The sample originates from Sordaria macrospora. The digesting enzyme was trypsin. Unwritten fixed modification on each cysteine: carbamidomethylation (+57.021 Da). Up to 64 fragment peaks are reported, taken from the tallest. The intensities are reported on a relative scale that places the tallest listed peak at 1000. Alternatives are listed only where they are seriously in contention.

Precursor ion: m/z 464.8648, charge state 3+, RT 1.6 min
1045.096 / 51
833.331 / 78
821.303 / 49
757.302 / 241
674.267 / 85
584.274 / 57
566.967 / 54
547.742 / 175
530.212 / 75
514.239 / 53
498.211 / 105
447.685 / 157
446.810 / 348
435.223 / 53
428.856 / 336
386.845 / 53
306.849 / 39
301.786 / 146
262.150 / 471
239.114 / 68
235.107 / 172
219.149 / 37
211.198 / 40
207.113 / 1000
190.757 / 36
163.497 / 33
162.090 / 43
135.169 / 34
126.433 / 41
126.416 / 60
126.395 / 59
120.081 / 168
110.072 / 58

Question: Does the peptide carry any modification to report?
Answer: Yes, report oxidation on M6.

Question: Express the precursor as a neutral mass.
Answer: 1391.573 Da, i.e. (m/z − 1.00728) × 3.

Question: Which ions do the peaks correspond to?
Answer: imm H 110.072; imm F 120.081; a2 207.113; b2 235.107; TH internal 239.114; y2 262.150; b4 435.223; y8-CH4SO++ 498.211; y4 514.239; y8++ 530.212; y5 674.267; y6-CH4SO 757.302; y6 821.303

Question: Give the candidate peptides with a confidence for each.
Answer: {"SFVTHM[Oxidation]CHDSR": "high"}